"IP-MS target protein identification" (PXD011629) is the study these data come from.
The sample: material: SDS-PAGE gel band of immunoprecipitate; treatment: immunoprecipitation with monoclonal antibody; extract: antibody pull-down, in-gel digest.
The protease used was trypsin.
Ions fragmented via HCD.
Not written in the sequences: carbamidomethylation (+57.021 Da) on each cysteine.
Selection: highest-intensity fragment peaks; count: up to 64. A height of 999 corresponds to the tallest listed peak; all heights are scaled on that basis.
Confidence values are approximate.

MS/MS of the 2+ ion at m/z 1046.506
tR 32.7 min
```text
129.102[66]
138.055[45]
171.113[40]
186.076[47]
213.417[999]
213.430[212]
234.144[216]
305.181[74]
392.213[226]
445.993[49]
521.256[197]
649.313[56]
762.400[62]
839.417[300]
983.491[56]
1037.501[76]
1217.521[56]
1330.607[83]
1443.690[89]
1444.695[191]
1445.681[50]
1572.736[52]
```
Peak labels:
y1-H2O 129.102
b2 171.113
y2 234.144
y3 305.181
y4 392.213
y5 521.256
y6 649.313
y7 762.400
y15++ 839.417
parent-H2O++ 1037.501
b11 1217.521
b12 1330.607
b13 1443.690
Peptide candidates:
- VAEDGETREETLLQESASK | confident
Molecular formula: C85H142N24O37; Theoretical neutral mass: 2090.9968 Da; Explained intensity: 48%; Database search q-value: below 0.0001; Source protein: Protein bicaudal D homolog 1 (BICD1, Q96G01); Position in protein: 83-101; Residues whose order the peaks leave open: V1-A2, E3-D4, G5-T11, S18-K19